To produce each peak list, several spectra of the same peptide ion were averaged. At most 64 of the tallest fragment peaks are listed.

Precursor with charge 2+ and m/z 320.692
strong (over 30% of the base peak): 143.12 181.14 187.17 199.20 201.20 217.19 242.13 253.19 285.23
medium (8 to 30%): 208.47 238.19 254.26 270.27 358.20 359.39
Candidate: KGGPGPK
Probability correct: 60%
Fragment matches: none

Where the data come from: Origin (species): Zea mays. Spectra were acquired by HCD fragmentation. Expect fragment mass errors of up to 0.5 m/z.